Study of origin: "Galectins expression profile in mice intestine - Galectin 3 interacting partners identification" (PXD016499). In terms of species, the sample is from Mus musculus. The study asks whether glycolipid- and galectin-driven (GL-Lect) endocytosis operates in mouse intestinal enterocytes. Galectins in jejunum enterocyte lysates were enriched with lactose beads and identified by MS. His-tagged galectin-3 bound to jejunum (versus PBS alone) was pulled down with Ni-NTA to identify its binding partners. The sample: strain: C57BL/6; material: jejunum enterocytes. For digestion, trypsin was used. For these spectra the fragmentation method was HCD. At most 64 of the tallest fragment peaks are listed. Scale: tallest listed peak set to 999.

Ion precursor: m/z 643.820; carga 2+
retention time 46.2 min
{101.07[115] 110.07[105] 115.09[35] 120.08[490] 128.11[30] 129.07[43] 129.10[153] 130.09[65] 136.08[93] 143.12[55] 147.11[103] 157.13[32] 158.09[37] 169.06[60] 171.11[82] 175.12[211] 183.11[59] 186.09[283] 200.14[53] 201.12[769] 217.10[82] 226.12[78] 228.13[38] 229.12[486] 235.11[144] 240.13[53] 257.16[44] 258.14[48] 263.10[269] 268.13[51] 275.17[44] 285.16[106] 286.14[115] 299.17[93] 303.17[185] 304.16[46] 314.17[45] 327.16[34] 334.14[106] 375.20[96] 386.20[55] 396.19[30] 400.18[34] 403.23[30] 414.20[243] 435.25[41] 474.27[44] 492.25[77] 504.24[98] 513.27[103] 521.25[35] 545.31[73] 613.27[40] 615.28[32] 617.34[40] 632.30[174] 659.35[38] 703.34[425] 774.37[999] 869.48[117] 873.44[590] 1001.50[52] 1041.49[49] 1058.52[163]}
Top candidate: DLGQVAAQEAER, very strong, 99%
Elemental formula: C52H87N17O21; Monoisotopic mass: 1285.6262 Da; Cleavages seen: 10 of 11; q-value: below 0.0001; Protein's organism: Mus musculus; Measured neutral mass: 1285.625 Da; Residues whose order the peaks leave open: D1-L2
Identified fragments:
ion	m/z
Q immonium	101.07
LG-28 internal	143.12
y1-17	158.09
LG internal	171.11
y1	175.12
GQ internal	186.09
QV-28 internal	200.14
a2	201.12
QV internal	228.13
b2	229.12
a3	258.14
b3-18	268.13
GQV internal	285.16
b3	286.14
LGQ internal	299.17
y2	304.16
y3	375.20
a4	386.20
b4-18	396.19
AAQE internal	400.18
b4	414.20
y9-18^2	492.25
y4	504.24
b5	513.27
y10-17^2	521.25
y5-17	615.28
y5	632.30
y6	703.34
y7	774.37
y8	873.44
y9	1001.50
y10-17	1041.49
y10	1058.52